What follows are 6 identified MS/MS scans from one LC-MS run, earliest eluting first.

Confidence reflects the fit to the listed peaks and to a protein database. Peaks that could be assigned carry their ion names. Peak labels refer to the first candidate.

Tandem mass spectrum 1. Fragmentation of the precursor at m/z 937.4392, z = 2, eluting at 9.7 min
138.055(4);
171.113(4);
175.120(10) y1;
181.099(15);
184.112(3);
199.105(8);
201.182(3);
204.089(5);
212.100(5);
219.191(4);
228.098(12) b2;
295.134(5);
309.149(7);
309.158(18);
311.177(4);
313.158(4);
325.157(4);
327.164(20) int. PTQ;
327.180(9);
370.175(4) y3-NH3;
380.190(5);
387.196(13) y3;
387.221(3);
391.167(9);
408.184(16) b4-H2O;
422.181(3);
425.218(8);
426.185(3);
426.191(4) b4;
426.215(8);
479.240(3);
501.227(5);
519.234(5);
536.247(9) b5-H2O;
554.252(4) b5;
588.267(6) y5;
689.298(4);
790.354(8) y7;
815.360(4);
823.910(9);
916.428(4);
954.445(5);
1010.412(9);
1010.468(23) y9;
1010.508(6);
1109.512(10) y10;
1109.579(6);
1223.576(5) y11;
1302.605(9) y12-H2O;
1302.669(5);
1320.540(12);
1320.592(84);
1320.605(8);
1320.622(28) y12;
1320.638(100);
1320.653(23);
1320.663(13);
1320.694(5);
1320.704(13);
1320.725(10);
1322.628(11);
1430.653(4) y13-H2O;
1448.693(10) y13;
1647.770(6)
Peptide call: [Acetyl]-ANPTQPNVGYTTSNPDR, confident, 99%
Modified residues: acetylation on the N-terminus; Theoretical neutral mass: 1872.8602 Da; Matched intensity: 28%

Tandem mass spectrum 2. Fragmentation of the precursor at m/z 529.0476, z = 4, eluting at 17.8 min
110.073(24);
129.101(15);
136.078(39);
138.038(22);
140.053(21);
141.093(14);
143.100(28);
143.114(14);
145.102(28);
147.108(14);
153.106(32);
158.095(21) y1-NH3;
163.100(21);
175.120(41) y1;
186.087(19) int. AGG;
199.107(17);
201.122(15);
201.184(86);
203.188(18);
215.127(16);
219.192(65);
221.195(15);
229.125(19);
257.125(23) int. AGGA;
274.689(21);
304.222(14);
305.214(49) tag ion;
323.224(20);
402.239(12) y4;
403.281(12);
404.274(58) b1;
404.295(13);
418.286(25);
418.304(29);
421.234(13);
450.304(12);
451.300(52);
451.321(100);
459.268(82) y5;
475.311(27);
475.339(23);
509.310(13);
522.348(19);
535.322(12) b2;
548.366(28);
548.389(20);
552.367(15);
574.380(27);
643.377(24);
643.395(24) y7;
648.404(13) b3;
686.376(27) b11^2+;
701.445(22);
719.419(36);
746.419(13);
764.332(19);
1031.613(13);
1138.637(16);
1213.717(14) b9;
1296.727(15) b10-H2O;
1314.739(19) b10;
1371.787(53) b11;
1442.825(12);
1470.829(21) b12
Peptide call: [iTRAQ8plex]-VMLRPASPGTGVIAGGAVR, confident, 99%
Modified residues: an iTRAQ 8-plex tag on the N-terminus; Theoretical neutral mass: 2112.2144 Da; Matched intensity: 30%

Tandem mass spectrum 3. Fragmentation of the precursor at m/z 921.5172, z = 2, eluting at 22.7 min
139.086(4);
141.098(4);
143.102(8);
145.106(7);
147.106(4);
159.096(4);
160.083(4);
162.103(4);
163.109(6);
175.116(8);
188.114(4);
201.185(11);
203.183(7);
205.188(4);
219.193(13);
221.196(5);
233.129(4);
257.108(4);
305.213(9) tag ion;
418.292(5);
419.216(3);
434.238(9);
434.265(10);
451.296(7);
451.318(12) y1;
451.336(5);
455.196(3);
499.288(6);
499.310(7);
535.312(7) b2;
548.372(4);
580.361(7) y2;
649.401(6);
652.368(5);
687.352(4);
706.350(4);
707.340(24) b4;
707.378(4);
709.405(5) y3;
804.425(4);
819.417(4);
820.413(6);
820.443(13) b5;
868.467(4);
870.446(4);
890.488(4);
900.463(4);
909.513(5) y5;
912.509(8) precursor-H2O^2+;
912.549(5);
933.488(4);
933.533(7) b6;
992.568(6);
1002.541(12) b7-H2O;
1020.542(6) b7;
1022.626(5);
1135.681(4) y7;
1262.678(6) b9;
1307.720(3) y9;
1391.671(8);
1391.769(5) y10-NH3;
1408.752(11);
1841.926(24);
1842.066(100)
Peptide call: [iTRAQ8plex]-ETGDILSLEEK[iTRAQ8plex], confident, 99%
Modified residues: an iTRAQ 8-plex tag on the N-terminus and an iTRAQ 8-plex tag on K11; Theoretical neutral mass: 1841.0243 Da; Matched intensity: 26%

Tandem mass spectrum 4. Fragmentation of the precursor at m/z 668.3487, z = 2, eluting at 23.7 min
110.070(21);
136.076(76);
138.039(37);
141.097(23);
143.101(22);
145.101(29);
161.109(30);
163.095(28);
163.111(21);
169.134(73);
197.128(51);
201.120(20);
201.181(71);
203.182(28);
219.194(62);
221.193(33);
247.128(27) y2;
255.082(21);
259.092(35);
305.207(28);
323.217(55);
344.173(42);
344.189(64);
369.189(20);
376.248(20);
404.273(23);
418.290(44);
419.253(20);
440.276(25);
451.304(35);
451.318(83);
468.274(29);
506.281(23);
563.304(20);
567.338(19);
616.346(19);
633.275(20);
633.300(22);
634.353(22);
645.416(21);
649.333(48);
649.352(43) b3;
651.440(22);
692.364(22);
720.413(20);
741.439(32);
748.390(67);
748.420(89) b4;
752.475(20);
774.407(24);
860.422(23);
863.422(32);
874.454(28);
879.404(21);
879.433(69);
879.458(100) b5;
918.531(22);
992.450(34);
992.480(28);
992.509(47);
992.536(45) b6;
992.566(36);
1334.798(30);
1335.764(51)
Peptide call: [iTRAQ8plex]-TNEVMIPVE, probable, 90%
Modified residues: an iTRAQ 8-plex tag on the N-terminus; Theoretical neutral mass: 1334.7059 Da; Matched intensity: 13%

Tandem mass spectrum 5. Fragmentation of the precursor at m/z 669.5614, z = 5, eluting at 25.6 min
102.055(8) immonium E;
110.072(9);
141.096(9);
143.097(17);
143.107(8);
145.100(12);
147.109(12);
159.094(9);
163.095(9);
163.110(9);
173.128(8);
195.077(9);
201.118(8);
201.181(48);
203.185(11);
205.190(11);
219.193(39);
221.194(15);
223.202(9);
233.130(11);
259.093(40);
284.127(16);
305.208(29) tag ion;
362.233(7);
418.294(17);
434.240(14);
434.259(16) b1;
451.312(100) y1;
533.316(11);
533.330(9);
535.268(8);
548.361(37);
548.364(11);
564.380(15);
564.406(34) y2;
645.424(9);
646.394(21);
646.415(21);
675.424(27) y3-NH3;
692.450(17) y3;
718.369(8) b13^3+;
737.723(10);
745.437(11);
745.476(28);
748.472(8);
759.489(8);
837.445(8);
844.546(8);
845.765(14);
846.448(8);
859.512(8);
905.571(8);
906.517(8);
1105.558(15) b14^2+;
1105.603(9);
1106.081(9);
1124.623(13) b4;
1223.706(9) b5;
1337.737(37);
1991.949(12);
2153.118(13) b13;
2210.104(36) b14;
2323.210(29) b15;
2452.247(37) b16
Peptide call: [iTRAQ8plex]-EK[iTRAQ8plex]EEVTVDREVDDGIETVQLK[iTRAQ8plex], confident, 99%
Modified residues: an iTRAQ 8-plex tag on the N-terminus, an iTRAQ 8-plex tag on K2 and an iTRAQ 8-plex tag on K21; Theoretical neutral mass: 3342.8287 Da; Matched intensity: 36%

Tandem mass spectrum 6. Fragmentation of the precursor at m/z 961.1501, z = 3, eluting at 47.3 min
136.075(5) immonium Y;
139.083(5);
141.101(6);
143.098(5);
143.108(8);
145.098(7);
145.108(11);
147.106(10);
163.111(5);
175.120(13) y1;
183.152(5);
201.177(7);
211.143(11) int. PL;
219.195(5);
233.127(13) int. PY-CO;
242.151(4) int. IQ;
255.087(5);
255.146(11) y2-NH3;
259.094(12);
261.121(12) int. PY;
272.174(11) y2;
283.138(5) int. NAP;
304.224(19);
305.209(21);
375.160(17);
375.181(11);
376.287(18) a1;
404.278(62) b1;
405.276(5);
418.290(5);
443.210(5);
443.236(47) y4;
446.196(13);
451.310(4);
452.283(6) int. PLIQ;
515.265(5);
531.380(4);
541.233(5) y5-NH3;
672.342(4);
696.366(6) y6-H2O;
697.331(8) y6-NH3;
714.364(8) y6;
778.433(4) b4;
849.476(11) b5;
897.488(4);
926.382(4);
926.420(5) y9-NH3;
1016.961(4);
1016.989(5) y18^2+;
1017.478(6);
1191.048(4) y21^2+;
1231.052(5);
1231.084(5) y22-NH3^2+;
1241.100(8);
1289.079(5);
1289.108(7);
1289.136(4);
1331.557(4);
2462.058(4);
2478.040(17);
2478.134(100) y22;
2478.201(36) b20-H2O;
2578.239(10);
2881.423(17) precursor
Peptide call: [iTRAQ8plex]-VPYNAPLIQFSSWMGGDRDGNPR, probable, 90%
Modified residues: an iTRAQ 8-plex tag on the N-terminus; Theoretical neutral mass: 2880.4284 Da; Matched intensity: 60%

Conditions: The sample under study is from Arachis hypogaea. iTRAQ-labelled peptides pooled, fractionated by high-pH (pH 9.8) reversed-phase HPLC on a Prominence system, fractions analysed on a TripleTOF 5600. Sample details: run type: fraction series; material: shell; extract: high-pH reversed-phase peptide fraction; itraq channels: mixed treatment conditions. Digestion of the proteins employed trypsin. The mass spectrometer used for acquisition was TripleTOF 5600.